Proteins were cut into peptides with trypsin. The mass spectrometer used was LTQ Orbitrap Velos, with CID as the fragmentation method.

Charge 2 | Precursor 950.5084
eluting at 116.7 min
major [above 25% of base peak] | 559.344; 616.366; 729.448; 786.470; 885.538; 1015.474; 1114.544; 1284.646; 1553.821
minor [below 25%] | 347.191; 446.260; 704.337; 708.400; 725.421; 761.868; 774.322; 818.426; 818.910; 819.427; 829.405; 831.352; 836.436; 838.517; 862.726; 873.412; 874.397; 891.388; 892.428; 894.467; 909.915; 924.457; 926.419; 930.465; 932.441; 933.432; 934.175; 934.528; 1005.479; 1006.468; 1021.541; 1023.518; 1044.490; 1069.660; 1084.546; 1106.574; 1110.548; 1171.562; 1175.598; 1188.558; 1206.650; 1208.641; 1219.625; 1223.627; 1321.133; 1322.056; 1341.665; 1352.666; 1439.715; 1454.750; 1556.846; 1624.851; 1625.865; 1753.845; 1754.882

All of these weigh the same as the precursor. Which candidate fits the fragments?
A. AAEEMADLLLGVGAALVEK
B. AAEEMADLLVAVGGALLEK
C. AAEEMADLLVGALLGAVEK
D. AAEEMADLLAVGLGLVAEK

It's D: AAEEMADLLAVGLGLVAEK. Ion types: b and y; matched: 7 for A, 5 for B, 9 for C and 17 for D.

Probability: 99%
Peaks accounted for:
347.191: y(3)
446.260: y(4)
559.344: y(5)
616.366: y(6)
729.448: y(7)
786.470: y(8)
831.352: b(8)
885.538: y(9)
926.419: b(9)-H2O
1015.474: b(10)
1069.660: y(11)
1114.544: b(11)
1171.562: b(12)
1284.646: b(13)
1341.665: b(14)
1454.750: b(15)
1553.821: b(16)
1624.851: b(17)
1625.865: b(17) M+1